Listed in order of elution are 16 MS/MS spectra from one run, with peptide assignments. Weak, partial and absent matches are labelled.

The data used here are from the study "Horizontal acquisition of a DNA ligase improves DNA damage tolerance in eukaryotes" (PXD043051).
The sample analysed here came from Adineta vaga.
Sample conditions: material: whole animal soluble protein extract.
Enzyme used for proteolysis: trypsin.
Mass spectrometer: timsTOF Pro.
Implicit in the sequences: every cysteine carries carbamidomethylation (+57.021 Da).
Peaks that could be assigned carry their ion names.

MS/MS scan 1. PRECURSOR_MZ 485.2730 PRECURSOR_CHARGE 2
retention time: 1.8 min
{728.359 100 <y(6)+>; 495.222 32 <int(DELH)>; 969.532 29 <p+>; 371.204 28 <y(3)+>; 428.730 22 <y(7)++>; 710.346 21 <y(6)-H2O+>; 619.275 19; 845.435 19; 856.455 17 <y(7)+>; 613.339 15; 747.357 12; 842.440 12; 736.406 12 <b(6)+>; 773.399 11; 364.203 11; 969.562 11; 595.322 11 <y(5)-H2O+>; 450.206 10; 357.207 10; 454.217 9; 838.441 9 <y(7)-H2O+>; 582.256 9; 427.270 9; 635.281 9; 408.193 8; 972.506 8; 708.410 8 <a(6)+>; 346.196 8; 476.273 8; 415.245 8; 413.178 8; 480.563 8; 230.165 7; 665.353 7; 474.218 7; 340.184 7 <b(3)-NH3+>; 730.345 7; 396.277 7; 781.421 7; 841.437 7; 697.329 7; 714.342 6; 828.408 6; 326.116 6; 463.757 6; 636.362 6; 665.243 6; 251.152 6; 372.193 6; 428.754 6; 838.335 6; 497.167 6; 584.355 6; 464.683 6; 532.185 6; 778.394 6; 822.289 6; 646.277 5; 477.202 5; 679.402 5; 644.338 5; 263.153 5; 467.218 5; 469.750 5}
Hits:
1. LKDELHSK	0.90
Formula: C42H72N12O14
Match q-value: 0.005

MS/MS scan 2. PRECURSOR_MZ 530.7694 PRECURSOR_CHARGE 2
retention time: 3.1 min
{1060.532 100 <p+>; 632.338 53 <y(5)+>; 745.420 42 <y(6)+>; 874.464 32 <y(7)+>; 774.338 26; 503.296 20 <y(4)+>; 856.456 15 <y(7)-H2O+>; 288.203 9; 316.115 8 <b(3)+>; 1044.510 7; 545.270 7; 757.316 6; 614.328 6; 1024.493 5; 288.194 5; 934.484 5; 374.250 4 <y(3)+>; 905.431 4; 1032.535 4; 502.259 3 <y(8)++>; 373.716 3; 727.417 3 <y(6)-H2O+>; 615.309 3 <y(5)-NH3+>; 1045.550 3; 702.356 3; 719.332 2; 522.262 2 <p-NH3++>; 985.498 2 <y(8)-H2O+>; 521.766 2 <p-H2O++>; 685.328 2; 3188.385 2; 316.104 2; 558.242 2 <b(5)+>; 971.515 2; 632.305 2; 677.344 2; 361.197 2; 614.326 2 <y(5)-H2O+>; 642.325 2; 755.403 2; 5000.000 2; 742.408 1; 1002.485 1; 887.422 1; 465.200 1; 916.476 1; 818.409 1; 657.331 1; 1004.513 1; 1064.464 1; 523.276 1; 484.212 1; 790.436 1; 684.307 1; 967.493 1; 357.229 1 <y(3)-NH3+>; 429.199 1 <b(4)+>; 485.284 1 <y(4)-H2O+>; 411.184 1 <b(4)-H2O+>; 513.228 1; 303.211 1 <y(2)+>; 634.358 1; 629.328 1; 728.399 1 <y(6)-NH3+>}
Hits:
1. GEELEEAKR	0.99
Formula: C43H73N13O18
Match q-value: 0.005

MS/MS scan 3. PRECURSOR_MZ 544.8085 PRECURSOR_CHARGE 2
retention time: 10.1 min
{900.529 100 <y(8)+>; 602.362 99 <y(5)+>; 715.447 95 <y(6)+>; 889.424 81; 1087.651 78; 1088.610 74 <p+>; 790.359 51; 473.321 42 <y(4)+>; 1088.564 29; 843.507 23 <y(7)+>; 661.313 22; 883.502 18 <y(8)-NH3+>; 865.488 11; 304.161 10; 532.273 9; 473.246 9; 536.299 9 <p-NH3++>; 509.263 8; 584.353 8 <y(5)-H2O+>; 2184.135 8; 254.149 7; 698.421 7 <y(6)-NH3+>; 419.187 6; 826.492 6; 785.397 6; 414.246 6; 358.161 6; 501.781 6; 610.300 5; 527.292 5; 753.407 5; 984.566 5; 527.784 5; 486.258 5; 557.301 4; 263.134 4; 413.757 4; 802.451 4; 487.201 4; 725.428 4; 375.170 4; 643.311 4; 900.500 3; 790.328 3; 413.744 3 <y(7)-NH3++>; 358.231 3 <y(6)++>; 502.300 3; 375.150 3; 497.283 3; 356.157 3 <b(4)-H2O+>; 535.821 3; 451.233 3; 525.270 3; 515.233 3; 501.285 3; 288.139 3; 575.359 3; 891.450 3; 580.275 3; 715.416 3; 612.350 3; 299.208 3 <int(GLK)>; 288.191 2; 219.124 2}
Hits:
1. STGQIEGLKR	0.99
Formula: C45H81N15O16
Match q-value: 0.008

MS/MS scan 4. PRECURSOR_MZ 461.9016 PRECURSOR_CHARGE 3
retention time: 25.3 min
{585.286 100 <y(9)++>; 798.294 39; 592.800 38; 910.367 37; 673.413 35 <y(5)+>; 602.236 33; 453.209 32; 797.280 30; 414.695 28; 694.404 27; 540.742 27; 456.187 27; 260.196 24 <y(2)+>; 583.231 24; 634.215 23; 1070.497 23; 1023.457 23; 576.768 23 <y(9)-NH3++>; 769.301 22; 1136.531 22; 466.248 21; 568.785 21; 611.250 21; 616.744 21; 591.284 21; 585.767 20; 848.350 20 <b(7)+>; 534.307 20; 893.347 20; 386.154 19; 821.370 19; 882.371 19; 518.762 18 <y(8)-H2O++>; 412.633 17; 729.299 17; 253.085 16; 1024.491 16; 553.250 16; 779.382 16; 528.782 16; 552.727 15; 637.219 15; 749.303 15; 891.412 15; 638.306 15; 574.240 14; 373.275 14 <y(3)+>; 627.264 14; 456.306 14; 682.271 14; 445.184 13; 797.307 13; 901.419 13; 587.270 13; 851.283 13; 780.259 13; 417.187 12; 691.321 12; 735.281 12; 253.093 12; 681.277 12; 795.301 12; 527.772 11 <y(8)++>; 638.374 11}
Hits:
1. TLDEHDHYLIK	0.70

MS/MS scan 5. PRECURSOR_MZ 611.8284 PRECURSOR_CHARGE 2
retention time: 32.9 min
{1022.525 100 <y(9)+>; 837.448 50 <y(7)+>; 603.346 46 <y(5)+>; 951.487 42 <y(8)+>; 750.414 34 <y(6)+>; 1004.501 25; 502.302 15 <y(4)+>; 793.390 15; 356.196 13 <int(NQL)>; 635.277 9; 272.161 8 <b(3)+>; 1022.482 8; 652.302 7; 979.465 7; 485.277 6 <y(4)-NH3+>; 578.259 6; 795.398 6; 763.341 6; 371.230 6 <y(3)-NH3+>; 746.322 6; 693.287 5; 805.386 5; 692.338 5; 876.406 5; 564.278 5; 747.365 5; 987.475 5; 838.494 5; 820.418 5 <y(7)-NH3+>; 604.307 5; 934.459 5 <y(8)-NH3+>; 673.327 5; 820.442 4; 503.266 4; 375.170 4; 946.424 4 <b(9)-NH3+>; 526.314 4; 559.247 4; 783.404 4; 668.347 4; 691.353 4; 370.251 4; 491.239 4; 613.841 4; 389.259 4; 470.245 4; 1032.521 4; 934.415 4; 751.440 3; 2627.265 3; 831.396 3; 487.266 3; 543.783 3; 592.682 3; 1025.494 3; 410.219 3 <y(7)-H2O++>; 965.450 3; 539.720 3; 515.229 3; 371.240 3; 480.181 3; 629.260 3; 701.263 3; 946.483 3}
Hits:
1. TVANSFTNQLK	0.98
Formula: C53H87N15O18
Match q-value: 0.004

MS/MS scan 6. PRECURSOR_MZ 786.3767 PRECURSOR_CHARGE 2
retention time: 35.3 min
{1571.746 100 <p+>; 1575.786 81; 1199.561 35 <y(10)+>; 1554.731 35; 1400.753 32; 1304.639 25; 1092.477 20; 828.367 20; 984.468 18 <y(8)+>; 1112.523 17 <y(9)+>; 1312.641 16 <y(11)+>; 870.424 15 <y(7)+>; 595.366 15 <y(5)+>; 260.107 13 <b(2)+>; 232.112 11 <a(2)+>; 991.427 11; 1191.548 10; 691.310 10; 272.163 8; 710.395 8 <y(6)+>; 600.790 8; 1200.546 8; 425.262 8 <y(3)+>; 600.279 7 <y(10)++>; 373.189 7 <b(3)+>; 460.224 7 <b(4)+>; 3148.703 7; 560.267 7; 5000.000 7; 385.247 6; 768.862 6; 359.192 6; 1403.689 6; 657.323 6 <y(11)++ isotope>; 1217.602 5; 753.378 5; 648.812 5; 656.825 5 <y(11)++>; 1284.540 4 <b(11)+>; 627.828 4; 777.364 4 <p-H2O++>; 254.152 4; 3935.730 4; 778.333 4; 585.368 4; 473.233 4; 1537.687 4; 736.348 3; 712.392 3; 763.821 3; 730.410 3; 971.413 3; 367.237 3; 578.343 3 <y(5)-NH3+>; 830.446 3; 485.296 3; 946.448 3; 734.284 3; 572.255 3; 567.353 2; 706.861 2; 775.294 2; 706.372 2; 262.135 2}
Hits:
1. CVISQNCDGLHLR	0.99
Formula: C63H106N22O21S2
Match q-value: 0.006

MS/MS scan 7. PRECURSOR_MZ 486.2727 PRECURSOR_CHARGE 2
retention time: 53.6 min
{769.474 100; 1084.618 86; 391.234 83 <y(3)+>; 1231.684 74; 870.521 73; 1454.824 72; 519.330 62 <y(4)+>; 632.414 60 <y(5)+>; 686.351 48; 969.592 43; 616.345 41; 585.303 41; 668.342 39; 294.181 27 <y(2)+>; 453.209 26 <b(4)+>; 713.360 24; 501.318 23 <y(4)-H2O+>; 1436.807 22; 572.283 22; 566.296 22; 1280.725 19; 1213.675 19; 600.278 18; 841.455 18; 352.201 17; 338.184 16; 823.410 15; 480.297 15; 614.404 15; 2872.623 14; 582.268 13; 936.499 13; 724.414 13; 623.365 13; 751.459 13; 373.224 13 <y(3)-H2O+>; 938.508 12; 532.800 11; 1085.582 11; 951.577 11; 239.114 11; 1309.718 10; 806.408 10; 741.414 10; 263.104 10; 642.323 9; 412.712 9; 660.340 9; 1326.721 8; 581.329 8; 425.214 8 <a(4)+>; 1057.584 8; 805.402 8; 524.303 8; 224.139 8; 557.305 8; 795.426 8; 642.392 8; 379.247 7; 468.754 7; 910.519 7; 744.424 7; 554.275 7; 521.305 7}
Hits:
1. HSDIKPFK	0.70

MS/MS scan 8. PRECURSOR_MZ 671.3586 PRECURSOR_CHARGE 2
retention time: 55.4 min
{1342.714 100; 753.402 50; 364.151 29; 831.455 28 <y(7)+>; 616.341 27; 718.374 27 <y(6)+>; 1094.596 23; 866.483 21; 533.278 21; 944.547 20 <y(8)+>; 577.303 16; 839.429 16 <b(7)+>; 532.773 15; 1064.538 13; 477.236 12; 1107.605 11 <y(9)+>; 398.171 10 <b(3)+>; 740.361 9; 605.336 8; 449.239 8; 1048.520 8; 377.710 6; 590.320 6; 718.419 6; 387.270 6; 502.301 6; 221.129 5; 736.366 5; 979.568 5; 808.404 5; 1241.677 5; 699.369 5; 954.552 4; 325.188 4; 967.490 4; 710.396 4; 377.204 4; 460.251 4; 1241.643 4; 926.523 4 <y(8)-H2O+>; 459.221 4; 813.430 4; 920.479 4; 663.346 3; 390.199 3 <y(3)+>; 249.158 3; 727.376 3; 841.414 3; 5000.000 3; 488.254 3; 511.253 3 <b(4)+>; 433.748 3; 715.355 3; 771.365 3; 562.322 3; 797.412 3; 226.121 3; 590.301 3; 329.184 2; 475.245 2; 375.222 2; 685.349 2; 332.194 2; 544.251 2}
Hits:
1. AYYILSQLNEK	0.98
Formula: C62H96N14O19
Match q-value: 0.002

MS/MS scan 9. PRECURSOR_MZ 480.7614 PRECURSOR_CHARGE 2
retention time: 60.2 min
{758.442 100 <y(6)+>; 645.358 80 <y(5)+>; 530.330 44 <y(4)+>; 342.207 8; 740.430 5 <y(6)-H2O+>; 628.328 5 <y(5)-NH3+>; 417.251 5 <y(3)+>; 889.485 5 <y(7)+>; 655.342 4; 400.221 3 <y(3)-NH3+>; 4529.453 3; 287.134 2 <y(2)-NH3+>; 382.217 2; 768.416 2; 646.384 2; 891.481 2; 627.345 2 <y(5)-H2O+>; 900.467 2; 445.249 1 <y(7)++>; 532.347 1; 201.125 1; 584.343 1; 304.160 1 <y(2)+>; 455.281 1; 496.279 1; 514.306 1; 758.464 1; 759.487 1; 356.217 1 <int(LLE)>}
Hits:
1. AMLDLLER	0.99
Formula: C41H73N11O13S
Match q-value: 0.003

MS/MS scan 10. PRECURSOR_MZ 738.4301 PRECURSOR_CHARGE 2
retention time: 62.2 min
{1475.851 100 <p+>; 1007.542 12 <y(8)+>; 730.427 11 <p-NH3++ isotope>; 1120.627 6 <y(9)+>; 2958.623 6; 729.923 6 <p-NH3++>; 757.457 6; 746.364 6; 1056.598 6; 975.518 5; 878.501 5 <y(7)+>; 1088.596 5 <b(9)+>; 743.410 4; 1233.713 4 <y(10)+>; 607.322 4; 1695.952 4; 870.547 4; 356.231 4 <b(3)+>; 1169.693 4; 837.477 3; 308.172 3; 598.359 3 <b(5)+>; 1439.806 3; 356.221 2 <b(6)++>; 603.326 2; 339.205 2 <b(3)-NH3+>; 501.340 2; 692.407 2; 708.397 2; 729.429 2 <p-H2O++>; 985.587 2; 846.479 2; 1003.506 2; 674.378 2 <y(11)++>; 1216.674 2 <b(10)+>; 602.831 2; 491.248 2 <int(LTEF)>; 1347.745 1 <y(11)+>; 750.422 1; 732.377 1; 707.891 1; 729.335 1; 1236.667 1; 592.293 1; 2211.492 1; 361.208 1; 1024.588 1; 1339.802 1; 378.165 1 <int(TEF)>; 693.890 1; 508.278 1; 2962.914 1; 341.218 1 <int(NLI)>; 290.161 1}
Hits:
1. KNLIELTEFQIK	0.99
Formula: C68H114N16O20
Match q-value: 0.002

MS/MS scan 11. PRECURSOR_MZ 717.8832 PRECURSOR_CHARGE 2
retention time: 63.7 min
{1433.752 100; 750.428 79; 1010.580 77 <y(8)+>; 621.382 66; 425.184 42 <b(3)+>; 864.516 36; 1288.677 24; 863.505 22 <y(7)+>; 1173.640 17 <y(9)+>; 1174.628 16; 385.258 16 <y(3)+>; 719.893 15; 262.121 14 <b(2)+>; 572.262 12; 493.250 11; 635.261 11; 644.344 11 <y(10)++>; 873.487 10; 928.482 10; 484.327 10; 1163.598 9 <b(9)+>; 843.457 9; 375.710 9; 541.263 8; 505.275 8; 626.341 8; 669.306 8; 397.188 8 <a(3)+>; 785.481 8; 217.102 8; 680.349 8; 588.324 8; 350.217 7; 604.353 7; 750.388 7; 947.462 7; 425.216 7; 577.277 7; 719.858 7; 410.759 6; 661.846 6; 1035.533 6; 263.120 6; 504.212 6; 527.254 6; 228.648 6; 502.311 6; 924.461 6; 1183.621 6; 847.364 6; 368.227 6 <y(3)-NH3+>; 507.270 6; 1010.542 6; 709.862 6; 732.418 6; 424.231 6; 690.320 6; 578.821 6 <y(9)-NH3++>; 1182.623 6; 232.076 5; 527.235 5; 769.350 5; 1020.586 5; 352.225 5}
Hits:
1. FNYFVEHILPR	0.85
Formula: C70H99N17O16
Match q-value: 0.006

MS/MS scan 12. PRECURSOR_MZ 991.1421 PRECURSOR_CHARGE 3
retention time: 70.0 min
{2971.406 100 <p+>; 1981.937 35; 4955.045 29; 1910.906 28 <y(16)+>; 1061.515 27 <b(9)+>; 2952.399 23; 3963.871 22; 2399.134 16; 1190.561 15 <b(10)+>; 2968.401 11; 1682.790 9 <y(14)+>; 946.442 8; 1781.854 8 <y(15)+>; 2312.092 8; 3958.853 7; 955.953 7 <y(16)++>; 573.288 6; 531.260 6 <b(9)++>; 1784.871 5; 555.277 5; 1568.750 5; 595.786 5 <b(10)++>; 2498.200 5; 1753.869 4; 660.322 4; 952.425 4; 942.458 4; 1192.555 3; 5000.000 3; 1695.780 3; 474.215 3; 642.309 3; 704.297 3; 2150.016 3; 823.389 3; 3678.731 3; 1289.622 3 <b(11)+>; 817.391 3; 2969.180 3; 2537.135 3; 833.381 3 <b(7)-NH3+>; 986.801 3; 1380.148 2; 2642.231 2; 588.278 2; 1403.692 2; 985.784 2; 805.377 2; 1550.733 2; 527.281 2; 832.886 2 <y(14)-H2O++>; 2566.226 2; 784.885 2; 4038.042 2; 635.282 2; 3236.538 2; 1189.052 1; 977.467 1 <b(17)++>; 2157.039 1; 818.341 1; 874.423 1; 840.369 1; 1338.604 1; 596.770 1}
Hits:
1. RDEQHIAPNEVYLSADDTCRDLPTR	0.60

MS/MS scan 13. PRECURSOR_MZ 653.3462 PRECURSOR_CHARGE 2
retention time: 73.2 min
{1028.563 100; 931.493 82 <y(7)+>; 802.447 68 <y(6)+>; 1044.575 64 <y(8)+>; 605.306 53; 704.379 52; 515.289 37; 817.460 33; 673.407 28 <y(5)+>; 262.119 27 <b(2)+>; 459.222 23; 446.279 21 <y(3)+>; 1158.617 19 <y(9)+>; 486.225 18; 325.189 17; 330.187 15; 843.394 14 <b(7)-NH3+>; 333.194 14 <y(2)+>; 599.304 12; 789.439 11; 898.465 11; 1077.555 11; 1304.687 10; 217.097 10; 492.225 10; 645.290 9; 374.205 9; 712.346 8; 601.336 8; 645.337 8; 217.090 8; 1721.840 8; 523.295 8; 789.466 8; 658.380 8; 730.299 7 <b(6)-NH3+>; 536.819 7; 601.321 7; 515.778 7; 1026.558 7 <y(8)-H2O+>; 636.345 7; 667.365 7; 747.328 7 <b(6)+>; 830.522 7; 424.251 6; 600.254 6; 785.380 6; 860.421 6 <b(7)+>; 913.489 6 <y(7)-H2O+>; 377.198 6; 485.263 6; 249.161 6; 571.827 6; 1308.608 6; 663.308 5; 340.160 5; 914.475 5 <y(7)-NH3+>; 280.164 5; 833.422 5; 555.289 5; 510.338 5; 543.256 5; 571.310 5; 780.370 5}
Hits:
1. FNLEENILWK	0.99
Formula: C62H92N14O17
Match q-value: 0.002

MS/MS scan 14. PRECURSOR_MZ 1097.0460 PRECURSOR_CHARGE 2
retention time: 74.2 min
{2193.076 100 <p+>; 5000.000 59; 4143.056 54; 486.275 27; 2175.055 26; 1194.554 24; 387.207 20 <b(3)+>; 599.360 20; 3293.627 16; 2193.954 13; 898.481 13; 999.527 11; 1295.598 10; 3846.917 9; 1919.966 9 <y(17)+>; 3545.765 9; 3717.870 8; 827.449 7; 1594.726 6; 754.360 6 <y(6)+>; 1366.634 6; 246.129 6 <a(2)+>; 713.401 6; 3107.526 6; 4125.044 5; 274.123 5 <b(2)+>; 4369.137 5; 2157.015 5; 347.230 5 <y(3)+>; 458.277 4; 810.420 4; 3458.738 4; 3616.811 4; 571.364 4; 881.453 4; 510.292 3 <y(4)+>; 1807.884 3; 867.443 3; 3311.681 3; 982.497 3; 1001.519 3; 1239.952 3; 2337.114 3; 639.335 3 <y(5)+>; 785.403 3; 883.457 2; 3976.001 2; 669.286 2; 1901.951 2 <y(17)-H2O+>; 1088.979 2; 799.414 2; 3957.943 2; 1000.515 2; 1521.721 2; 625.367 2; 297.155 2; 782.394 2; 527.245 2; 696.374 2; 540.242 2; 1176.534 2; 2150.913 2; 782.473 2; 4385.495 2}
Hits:
1. CILIINNATPDDVDEYSIK	0.85
Formula: C95H153N23O34S
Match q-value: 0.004

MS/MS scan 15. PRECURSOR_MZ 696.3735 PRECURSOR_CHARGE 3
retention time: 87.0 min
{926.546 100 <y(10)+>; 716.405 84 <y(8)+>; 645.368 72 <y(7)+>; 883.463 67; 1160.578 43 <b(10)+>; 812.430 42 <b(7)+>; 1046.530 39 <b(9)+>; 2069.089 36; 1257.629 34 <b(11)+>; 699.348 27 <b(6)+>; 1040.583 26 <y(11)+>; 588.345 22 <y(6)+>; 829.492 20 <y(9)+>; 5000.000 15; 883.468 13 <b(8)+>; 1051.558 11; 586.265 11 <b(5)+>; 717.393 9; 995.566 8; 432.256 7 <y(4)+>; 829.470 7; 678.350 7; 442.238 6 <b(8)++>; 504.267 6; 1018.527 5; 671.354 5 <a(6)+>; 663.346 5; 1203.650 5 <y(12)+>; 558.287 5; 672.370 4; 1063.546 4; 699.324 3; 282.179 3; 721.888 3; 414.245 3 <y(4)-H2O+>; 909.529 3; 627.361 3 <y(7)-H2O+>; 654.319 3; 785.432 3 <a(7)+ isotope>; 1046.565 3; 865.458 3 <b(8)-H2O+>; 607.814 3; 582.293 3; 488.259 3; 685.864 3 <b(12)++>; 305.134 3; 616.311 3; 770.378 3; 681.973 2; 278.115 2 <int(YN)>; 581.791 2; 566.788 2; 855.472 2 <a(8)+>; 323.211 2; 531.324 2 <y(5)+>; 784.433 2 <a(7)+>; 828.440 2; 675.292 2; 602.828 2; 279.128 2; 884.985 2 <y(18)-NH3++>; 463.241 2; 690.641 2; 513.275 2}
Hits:
1. HYGIDILAYNPLAGGVLSGR as its M+1 isotope	0.90
Formula: C95H148N26O27

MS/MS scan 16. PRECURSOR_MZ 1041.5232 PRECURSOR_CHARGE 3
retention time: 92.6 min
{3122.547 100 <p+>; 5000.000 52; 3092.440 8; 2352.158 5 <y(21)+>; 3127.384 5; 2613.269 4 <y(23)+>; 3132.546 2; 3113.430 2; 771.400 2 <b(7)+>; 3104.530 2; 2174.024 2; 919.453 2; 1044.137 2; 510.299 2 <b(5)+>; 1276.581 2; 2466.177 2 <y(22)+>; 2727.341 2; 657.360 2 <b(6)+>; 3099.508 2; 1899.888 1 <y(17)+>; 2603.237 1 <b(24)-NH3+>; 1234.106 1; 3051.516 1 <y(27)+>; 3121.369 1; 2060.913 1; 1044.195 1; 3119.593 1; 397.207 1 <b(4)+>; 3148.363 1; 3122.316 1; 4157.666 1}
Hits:
1. APEVLFNPELIGEECEGIHEVLSGSIQR	0.30
2. APEVLFNPELIGEECEGVHEILSGSIQR	0.30